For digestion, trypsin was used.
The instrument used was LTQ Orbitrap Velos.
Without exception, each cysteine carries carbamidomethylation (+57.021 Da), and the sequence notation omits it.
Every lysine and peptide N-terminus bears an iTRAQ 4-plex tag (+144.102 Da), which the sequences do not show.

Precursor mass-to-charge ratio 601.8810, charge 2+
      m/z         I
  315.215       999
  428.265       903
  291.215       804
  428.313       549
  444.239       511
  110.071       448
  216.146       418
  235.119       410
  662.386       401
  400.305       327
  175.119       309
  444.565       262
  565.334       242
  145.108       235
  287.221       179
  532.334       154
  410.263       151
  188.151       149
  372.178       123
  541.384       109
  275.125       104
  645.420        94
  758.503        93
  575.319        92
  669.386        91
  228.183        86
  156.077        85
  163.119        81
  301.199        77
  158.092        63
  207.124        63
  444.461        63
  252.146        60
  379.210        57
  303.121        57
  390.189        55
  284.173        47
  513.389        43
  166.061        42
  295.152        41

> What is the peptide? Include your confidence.
AVLIPHHK - probable

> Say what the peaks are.
y1 (291.22), y3 (565.33), y4 (662.39), b1 (216.15), b2 (315.22), b4 (541.38), y2-H2O (410.26), a1 (188.15), a2 (287.22), a3 (400.31), a4 (513.39), int PH-CO (207.12), int PH (235.12), int HH (275.13), int PHH (372.18), immonium H (110.07)

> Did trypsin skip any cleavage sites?
Count: 0.

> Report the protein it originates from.
SEC23-interacting protein (SEC23IP, Q9Y6Y8), residues 843 to 850.